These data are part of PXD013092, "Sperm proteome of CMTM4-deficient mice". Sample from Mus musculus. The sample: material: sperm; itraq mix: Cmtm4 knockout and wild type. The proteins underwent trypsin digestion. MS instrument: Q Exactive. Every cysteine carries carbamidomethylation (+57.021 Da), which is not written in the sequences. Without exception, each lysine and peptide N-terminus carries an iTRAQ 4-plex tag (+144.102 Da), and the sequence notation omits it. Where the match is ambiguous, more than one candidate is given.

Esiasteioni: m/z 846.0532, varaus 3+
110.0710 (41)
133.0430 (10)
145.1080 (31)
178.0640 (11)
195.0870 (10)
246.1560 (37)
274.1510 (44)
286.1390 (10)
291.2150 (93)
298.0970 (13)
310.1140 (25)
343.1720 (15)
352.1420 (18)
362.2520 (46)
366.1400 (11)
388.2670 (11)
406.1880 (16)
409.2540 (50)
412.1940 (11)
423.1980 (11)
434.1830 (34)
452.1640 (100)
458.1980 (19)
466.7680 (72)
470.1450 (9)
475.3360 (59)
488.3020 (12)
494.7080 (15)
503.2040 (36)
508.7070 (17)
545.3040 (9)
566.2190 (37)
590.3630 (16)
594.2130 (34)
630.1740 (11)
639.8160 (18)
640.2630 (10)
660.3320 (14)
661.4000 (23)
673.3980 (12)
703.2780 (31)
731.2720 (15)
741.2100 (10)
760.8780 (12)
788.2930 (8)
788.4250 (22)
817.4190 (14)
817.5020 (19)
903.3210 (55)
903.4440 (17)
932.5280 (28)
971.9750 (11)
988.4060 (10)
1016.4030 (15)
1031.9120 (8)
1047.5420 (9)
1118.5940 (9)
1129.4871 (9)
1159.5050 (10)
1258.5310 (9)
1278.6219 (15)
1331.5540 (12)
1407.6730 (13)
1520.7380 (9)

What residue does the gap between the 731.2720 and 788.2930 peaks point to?
That is a gap of 57.0210, so it matches glycine (G) (residue mass 57.0215).

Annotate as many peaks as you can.
291.2150 y1; 362.2520 y2; 475.3360 y3; 590.3630 y4; 661.4000 y5; 817.5020 y6; 409.2540 y6++; 932.5280 y7; 466.7680 y7++; 1118.5940 y9; 1278.6219 y10; 639.8160 y10++; 1407.6730 y11; 1520.7380 y12; 760.8780 y12++; 817.4190 y13++; 903.4440 y15++; 971.9750 y16++; 274.1510 b1; 434.1830 b2; 594.2130 b3; 731.2720 b4; 366.1400 b4++; 788.2930 b5; 903.3210 b6; 452.1640 b6++; 1016.4030 b7; 508.7070 b7++; 1129.4871 b8; 1258.5310 b9; 246.1560 a1; 406.1880 a2; 566.2190 a3; 703.2780 a4; 988.4060 a7; 195.0870 internal-HG; 286.1390 internal-GDL; 298.0970 internal-CH; 310.1140 internal-HGD; 343.1720 internal-DRA; 423.1980 internal-HGDL; 458.1980 internal-ADDR; 470.1450 internal-CHGD; 110.0710 immonium H; 133.0430 immonium C(cam); 145.1080 tag ion

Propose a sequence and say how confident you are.
ECCHGDLLECADDRADLAK, 0.99

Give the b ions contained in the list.
b1, b2, b3, b4, b5, b6, b7, b8 and b9.

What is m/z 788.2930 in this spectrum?
m/z 788.2930: b5, the first 5 residues (ECCHG), charge 1+.